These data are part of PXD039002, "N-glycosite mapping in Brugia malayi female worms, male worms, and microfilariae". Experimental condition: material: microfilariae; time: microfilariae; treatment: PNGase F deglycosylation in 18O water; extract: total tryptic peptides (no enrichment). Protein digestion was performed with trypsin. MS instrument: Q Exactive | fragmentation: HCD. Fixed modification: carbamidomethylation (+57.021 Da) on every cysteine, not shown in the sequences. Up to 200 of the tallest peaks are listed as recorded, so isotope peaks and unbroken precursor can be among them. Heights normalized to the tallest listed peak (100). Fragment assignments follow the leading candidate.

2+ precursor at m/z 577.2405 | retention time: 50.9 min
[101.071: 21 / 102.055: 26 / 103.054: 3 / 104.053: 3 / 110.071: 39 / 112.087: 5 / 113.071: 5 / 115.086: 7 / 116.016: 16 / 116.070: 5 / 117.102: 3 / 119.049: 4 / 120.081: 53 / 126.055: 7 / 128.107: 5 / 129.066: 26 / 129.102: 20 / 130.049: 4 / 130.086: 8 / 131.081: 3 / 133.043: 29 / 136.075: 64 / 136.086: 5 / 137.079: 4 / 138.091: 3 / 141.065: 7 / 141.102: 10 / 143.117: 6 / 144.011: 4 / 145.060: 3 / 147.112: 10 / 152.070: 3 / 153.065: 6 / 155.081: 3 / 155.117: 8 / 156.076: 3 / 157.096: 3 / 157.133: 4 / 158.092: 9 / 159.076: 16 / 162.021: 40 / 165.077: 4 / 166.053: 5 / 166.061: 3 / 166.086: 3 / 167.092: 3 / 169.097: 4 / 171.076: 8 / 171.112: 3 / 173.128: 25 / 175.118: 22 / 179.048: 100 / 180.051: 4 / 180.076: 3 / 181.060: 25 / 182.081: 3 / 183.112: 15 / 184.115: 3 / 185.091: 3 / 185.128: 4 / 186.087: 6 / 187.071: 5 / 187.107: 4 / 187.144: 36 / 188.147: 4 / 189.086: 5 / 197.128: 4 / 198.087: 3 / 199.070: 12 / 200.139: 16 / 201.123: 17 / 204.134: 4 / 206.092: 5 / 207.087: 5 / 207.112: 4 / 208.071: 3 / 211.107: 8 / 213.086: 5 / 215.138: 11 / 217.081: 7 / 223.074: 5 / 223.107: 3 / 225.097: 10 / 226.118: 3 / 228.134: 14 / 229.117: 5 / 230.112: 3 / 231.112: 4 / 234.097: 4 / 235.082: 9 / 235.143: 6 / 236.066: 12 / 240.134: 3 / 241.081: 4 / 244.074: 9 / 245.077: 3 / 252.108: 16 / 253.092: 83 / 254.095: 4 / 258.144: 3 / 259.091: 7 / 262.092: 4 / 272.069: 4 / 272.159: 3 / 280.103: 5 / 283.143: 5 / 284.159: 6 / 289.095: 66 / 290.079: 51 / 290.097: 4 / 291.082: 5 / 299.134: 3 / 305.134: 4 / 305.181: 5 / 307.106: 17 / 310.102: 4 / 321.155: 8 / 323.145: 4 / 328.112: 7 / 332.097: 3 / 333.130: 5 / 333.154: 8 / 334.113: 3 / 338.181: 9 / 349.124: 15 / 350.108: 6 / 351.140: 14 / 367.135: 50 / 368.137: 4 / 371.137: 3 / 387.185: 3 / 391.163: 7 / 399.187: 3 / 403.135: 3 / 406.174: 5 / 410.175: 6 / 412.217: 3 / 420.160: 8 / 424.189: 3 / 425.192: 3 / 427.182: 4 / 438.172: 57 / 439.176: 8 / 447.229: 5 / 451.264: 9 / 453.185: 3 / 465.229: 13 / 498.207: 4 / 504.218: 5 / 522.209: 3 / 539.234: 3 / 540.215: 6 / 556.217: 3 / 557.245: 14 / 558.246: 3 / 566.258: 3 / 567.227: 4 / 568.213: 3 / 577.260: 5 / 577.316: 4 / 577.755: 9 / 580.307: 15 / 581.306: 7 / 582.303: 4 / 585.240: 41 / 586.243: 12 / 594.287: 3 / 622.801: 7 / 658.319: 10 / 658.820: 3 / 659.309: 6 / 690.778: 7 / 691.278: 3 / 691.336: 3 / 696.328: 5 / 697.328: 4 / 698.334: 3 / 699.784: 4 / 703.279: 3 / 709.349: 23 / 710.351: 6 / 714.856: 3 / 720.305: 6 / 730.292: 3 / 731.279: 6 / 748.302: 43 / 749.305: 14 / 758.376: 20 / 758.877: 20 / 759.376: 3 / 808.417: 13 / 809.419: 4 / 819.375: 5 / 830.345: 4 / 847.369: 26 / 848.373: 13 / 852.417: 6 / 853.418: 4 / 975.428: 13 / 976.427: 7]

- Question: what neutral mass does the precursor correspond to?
  Neutral mass = 2 × (m/z − 1.00728) = 1152.466 Da.

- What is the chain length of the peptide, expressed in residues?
  Peptide length = 9 residues.

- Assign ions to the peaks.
  imm(Q) (101.07), imm(H) (110.07), imm(F) (120.08), imm(C(cam)) (133.04), imm(Y) (136.08), imm(Y) M+1 (137.08), int(NA-28) (158.09), y1 (179.05), y1 M+1 (180.05), int(NA) (186.09), int(VQ-28) (200.14), a2 (225.10), int(VQ) (228.13), b2-18 (235.08), int(HN) (252.11), b2 (253.09), b2 M+1 (254.10), y2-18 (289.10), y2-17 (290.08), y2-18 M+1 (290.10), y2-17 M+1 (291.08), y2 (307.11), int(HNA) (323.15), int(NAF) (333.15), b3-18 (349.12), b3-17 (350.11), b3 (367.14), b3 M+1 (368.14), y3 (406.17), a4 (410.18), b4-18 (420.16), b7^2 (424.19), b4 (438.17), b4 M+1 (439.18), a5 (557.25), a5 M+1 (558.25), b5-18 (567.23), b5-17 (568.21), b5 (585.24), b5 M+1 (586.24), a6 (720.31), b6-18 (730.29), b6-17 (731.28), b6 (748.30), b6 M+1 (749.31), a7 (819.38), b7-17 (830.35), b7 (847.37), b7 M+1 (848.37), b8 (975.43), b8 M+1 (976.43)

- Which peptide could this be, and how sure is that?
  DHNAFYVQC
Probability correct: 99%

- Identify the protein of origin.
  Mitochondria bc1 complex core subunit 1 (Q75PZ4), residues 121 to 129 (not unique: other genes encoding it, 2).

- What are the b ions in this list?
  b2, b3, b4, b5, b6, b7 and b8.

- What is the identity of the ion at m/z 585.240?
  Identity of m/z 585.240: b5 - the first 5 residues (DHNAF), charge 1+.

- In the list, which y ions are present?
  y1, y2 and y3.